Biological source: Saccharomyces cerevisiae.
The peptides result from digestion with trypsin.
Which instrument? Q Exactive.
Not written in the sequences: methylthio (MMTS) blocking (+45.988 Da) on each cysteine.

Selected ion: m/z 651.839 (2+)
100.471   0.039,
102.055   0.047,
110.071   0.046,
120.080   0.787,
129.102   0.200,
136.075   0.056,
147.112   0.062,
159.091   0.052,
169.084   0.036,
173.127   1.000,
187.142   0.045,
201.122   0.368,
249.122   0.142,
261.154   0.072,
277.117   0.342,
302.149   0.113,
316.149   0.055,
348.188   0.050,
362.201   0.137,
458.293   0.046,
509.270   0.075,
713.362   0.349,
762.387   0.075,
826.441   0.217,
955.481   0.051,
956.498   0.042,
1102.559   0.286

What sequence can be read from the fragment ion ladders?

Given a precursor m/z of 651.839 and a charge of 2+, the neutral mass equals 1301.663 Da.

Reading from the C-terminal end, the y series starts at water plus a proton (19.018):
y1 147.112: +128.094 = K
y2 261.154: +114.042 = N
y3 362.201: +101.047 = T
y4 509.270: +147.069 = F
y6 713.362: +204.092 = a gap that fits F + G (order open)
y7 826.441: +113.079 = L/I
y8 955.481: +129.040 = E
y9 1102.559: +147.078 = F
The whole peptide (MH+) lies 200.11 above the last y ion, matching a gap that fits L/I + S, or T + V (order open)

From a start of one proton (1.007), the b ions read from the N-terminal end:
b2 201.122: +200.115 = a gap that fits L/I + S, or T + V (order open)
b3 348.188: +147.066 = F

These singly charged ions give only part of the sequence: [gap 200.115]FEL[gap 204.092]FTNK. L stands for leucine or isoleucine, which have the same mass.

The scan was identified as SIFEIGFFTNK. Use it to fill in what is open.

Gap 200.115 -> SI (200.116)
Gap 204.092 -> GF (204.090)
Calculated mass 1301.666 Da; observed 1301.663 Da.

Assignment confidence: secure
Fragment annotation:
imm. E 102.06
imm. F 120.08
y1-H2O 129.10
y1 147.11
a2 173.13
b2 201.12
int(FT) 249.12
y2 261.15
int(FE) 277.12
b3 348.19
y3 362.20
y4 509.27
y6 713.36
y7 826.44
y8 955.48
y9 1102.56